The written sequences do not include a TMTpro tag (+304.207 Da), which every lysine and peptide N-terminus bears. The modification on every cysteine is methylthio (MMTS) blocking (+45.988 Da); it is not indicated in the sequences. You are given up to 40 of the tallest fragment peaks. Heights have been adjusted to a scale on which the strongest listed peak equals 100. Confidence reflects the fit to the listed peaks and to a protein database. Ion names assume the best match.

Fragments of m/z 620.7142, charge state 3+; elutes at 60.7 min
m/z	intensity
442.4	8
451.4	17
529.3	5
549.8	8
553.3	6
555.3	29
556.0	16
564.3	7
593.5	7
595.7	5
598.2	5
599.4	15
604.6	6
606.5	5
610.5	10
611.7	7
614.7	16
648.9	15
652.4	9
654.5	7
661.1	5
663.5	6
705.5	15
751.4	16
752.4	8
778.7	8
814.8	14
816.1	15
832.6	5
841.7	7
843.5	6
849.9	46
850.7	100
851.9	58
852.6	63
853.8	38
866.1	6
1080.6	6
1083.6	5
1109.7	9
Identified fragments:
  442.4 y2(2+)
  451.4 y1
  553.3 b2
  555.3 y4(2+)
  614.7 precursor-H2O(3+)
  652.4 b3
  654.5 y6(2+)
  705.5 b7(2+)
  751.4 b4
  752.4 b4 13C
  1109.7 y4
Sequence: CVVVPEKK - 0.99
Modified residues: only the fixed ones | Calculated monoisotopic mass: 1859.1194 Da | Matched intensity: 22% | Cleavages seen: 5 of 7 | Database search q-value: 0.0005 | Residues whose order the peaks leave open: C1-V2, P5-E6

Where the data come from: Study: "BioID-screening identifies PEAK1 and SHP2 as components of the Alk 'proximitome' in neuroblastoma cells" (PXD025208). Organism of origin: Homo sapiens. Experimental condition: strain: neuroblastoma cell line expressing inducible ALK-BirA*; material: cells; extract: streptavidin pull-down of biotinylated proteins. Enzymatic digestion was performed using trypsin. Instrument: Orbitrap Fusion Lumos, CID. Fragment m/z values are accurate only to about 0.5.